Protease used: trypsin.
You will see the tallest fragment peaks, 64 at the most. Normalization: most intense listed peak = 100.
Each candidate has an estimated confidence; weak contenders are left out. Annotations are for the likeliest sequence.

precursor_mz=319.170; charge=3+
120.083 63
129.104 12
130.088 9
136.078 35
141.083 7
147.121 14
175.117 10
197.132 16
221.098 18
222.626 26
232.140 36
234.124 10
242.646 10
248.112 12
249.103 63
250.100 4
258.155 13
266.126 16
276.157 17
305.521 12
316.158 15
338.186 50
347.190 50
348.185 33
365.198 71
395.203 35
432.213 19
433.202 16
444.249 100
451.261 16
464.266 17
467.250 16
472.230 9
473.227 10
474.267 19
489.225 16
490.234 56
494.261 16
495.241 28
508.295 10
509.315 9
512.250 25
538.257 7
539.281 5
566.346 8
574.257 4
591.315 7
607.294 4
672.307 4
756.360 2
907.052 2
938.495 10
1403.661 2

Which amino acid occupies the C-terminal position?
Lysine, written K.

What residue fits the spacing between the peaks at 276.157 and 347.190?
They sit 71.033 apart, and that matches alanine (A) (residue mass 71.037).

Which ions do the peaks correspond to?
120.083 (imm(F)); 129.104 (y1-H2O); 130.088 (y1-NH3); 222.626 (y4++); 248.112 (b2-H2O); 249.103 (b2-NH3); 266.126 (b2); 276.157 (y2); 347.190 (y3); 365.198 (b3); 444.249 (y4); 494.261 (b4-H2O); 495.241 (b4-NH3); 591.315 (y5)

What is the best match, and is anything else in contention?
QHVFPAEK - high, 99%

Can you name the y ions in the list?
y2, y3, y4 and y5.

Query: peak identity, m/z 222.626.
The annotation at m/z 222.626 is y4++, which stands for the last 4 residues (PAEK), charge 2+.